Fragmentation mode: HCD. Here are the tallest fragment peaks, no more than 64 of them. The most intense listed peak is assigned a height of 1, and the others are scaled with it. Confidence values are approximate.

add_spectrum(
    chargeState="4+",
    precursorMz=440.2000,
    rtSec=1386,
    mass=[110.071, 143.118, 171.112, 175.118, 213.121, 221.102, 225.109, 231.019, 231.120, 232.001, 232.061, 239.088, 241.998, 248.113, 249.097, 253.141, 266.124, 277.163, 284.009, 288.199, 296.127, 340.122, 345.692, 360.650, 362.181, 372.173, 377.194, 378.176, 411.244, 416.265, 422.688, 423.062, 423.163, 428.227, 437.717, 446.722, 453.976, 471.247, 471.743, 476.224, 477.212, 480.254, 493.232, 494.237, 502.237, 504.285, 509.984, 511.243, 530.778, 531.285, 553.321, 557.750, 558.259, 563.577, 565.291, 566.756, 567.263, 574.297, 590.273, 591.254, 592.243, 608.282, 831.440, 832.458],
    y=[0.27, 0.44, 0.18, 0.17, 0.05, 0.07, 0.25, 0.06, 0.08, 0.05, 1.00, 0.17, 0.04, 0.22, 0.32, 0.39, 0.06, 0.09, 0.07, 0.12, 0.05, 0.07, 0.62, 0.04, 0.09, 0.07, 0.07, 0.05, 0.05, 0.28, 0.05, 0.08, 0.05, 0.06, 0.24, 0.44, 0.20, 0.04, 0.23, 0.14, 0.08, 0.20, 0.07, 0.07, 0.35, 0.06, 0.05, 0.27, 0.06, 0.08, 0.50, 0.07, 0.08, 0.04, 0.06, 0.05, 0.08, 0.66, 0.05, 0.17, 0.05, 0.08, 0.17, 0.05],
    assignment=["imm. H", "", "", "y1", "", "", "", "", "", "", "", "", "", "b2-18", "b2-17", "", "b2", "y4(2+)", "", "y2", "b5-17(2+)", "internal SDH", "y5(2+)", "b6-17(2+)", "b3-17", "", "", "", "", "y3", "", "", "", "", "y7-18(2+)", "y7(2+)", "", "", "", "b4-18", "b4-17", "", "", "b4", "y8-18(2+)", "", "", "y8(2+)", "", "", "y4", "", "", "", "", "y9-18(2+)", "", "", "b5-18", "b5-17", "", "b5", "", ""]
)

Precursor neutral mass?
Take the m/z, subtract 1.00728, multiply what remains by 4, and you get 1756.771 Da.

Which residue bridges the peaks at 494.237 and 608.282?
Peak-to-peak difference 114.045; matches asparagine (N), residue mass 114.043.

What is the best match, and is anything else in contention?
{"QHLDNEESDHHQLR": "90%"}

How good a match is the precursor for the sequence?
The error is -9.6 ppm relative to the theoretical m/z of 440.2042.

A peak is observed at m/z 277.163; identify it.
The peak at m/z 277.163 belongs to y4(2+), i.e. the last 4 residues (HQLR), charge 2+.

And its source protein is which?
Asialoglycoprotein receptor 1 (ASGR1, P07306), residues 9 to 22.

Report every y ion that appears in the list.
y1, y2, y3, y4, y5, y7 and y8.